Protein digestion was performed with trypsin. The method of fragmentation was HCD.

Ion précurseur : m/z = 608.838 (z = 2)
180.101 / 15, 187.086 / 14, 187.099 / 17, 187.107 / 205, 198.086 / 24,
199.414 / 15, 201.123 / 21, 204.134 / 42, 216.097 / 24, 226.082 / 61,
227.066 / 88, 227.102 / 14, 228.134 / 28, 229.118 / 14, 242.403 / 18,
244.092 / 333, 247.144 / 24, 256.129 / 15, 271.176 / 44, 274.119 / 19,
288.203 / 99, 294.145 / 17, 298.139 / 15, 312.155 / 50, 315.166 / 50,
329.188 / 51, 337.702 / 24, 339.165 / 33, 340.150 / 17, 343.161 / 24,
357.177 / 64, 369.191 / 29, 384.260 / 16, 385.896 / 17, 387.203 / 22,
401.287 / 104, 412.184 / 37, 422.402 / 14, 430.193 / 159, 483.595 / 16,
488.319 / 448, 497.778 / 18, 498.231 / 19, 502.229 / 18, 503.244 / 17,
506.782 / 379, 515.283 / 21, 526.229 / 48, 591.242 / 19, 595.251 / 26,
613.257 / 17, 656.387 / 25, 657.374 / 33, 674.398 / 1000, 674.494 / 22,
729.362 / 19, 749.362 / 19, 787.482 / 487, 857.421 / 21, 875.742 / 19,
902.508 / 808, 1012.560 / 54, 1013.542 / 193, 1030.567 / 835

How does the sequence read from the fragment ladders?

Precursor m/z 608.838, charge 2+, neutral mass 1215.661 Da.

y-ion series, C-terminus onward, starting at 19.018 (water plus a proton):
y2 288.203: +269.185 = a gap (could be L/I + R, in either order)
y3 401.287: +113.084 = L/I
y4 488.319: +87.032 = S
y5 674.398: +186.079 = W
y6 787.482: +113.084 = L/I
y7 902.508: +115.026 = D
y8 1030.567: +128.059 = Q
Whole peptide (MH+) minus the last y ion: 186.10 = a gap (could be S + V, in either order)

Beginning at a proton (1.007), read the b ions from the N-terminus:
b2 187.107: +186.100 = a gap (could be S + V, in either order)
b3 315.166: +128.059 = Q
b4 430.193: +115.027 = D
b6 729.362: +299.169 = a gap (could be L/I + W, in either order)

Reading, N- to C-terminus: [gap 186.100]QDLWSL[gap 269.185] (unresolved stretches are given as masses). L stands for leucine or isoleucine, which have the same mass.

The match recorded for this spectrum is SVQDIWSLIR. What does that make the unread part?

SV weighs 186.100, for the gap of 186.100.
IR weighs 269.185, for the gap of 269.185.
The whole peptide comes to 1215.661 Da, against 1215.661 measured.

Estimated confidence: confident
Peak assignments:
- b2, 187.107
- int(SL), 201.123
- int(QD-CO), 216.097
- int(VQ), 228.134
- int(DI), 229.118
- int(QD), 244.092
- y2-NH3, 271.176
- int(WS), 274.119
- y2, 288.203
- b3-NH3, 298.139
- b3, 315.166
- y5-NH3++, 329.188
- y5++, 337.702
- int(VQD), 343.161
- int(QDI), 357.177
- int(IWS-H2O), 369.191
- y3-NH3, 384.260
- int(IWS), 387.203
- y3, 401.287
- b4-H2O, 412.184
- b4, 430.193
- y4, 488.319
- int(DIWS), 502.229
- y8-H2O++, 506.782
- y5-H2O, 656.387
- y5-NH3, 657.374
- y5, 674.398
- b6, 729.362
- y6, 787.482
- y7, 902.508
- y8-H2O, 1012.560
- y8-NH3, 1013.542
- y8, 1030.567